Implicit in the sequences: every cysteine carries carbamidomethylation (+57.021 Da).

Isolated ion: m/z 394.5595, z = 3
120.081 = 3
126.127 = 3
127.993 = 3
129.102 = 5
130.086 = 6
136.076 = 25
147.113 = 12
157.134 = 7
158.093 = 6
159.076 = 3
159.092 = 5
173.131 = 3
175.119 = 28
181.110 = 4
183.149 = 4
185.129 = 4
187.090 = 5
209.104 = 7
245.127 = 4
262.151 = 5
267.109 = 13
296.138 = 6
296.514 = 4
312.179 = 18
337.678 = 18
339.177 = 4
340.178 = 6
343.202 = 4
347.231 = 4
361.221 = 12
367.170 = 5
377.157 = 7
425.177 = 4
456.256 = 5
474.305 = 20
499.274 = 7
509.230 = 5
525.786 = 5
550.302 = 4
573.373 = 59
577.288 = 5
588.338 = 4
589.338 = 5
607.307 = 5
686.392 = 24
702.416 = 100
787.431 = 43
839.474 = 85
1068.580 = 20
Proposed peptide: IASAHEVIVSR (0.99)
Modified residues: none
Molecular formula: C51H88N16O16
Theoretical neutral mass: 1180.6564 Da
Precursor error: +0.2 ppm
Bonds covered: 9 of 10
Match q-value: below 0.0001
Explained peaks:
m/z 157.134: a(2)
m/z 158.093: y(1)-17
m/z 159.076: internal AS
m/z 175.119: y(1)
m/z 181.110: internal AH-28
m/z 185.129: b(2)
m/z 209.104: internal AH
m/z 245.127: y(2)-17
m/z 262.151: y(2)
m/z 267.109: internal HE
m/z 296.138: internal SAH
m/z 343.202: b(4)
m/z 361.221: y(3)
m/z 367.170: internal ASAH
m/z 425.177: internal SAHE
m/z 474.305: y(4)
m/z 499.274: y(9)^2+
m/z 525.786: y(10)-18^2+
m/z 573.373: y(5)
m/z 702.416: y(6)
m/z 839.474: y(7)
m/z 1068.580: y(10)

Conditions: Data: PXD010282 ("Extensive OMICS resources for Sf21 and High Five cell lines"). Species listed for the study: Spodoptera frugiperda and Trichoplusia ni. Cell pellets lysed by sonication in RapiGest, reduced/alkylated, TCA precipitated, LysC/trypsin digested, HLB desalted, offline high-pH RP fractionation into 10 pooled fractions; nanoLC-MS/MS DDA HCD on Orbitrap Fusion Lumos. Sample conditions: strain: High Five; material: cells; extract: tryptic peptides, high pH reversed-phase prefractionated; method: MaxQuant Andromeda peak list, HCD FTMS. Digestion protease: trypsin. Fragment peaks have been charge-reduced to 1+ wherever their charge could be determined.